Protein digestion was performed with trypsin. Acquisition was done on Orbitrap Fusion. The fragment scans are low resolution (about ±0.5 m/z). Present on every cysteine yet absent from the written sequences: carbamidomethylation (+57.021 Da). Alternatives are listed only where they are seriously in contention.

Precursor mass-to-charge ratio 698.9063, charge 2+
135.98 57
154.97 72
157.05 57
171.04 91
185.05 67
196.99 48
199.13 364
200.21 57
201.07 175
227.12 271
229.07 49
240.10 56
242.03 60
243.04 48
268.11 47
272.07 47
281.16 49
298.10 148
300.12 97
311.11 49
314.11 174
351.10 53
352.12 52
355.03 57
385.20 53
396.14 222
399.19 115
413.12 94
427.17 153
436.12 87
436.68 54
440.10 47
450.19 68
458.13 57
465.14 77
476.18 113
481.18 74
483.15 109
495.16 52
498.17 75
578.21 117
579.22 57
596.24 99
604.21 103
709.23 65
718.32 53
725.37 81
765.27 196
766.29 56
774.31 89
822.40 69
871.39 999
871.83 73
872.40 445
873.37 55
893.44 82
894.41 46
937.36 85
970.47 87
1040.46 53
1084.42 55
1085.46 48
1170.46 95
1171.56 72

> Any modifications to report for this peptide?
No, none.

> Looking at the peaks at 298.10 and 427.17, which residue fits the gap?
A residue mass of 129.04, that of glutamate (E), matches the observed gap of 129.07.

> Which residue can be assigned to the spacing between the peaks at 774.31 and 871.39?
Delta = 97.08; match: proline (P) (residue mass 97.05).

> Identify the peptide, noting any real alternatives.
LLAEVPGIQSIEK
Match probability: 99%

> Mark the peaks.
y4 at 476.18; y5 at 604.21; y7 at 774.31; y8 at 871.39; y8^2+ at 436.12; y9 at 970.47; y11 at 1170.46; b2 at 227.12; b3 at 298.10; b4 at 427.17; y4-H2O at 458.13; a2 at 199.13; a4 at 399.19; a5 at 498.17; a9 at 893.44; y11 isotope at 1171.56

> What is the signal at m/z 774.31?
Peak at m/z 774.31, assigned y7: the last 7 residues (GIQSIEK), charge 1+.

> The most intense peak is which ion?
The ion y8 gives the peak at m/z 871.39; it corresponds to the last 8 residues (PGIQSIEK), charge 1+.